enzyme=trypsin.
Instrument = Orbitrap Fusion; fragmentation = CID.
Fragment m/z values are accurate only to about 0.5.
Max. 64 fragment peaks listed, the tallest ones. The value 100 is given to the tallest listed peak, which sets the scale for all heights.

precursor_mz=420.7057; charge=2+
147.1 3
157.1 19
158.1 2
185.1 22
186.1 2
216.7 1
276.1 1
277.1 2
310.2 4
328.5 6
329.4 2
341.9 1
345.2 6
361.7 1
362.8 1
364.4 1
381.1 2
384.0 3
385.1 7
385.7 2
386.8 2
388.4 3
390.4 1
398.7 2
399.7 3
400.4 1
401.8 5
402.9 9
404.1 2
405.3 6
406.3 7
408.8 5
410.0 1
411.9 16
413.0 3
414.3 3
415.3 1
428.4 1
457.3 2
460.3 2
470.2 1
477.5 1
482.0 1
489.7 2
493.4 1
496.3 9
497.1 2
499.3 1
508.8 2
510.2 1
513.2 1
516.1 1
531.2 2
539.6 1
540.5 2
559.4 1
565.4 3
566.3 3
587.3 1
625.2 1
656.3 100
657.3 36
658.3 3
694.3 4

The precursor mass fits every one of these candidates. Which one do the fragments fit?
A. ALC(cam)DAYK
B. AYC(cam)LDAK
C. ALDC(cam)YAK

Option A. The b and y ion matches total 12 for A, 3 for B and 8 for C.

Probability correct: 0.99
Marked peaks: 147.1: y1; 157.1: a2; 185.1: b2; 310.2: y2; 345.2: b3; 411.9: p-H2O 2+; 460.3: b4; 496.3: y4; 497.1: y4 isotope; 531.2: b5; 656.3: y5; 657.3: y5 isotope; 694.3: b6